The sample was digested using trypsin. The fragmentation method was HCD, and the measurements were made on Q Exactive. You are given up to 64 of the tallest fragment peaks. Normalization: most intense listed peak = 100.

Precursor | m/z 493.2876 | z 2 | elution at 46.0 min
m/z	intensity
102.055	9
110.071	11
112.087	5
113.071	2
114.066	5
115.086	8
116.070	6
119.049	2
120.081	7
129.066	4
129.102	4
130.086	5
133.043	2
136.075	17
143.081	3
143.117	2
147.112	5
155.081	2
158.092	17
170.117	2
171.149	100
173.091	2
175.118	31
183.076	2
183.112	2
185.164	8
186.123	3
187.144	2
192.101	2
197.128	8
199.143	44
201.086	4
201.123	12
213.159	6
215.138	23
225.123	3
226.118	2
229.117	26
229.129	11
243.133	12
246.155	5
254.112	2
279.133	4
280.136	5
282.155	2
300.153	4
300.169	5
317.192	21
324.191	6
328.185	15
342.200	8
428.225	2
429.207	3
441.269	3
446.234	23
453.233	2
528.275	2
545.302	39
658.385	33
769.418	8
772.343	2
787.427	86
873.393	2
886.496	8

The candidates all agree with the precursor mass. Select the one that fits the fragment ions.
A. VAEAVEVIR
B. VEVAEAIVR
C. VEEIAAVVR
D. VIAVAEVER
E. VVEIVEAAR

Option E: VVEIVEAAR. Totals of matched b and y ions: 3 for A, 6 for B, 3 for C, 3 for D and 11 for E.

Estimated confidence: near certain
Interpreted peaks: 171.149 a2, 787.427 y7, 199.143 b2, 545.302 y5, 658.385 y6, 175.118 y1, 229.117 VE internal, 215.138 EI-CO internal, 446.234 y4, 317.192 y3, 158.092 y1-NH3, 328.185 b3, 243.133 EI internal, 201.123 VE-CO internal, 229.129 y2-NH3, 102.055 immonium E, 185.164 IV-CO internal, 769.418 y7-H2O, 886.496 y8, 342.200 VEI internal, 115.086 AA-CO internal, 213.159 IV internal, 324.191 VEI-H2O internal, 112.087 immonium R-NH3, 246.155 y2, 300.169 y3-NH3, 300.153 VEA internal, 201.086 EA internal, 143.081 AA internal, 441.269 b4, 429.207 y4-NH3, 225.123 EI-H2O internal, 428.225 y4-H2O, 528.275 y5-NH3, 183.076 EA-H2O internal, 173.091 EA-CO internal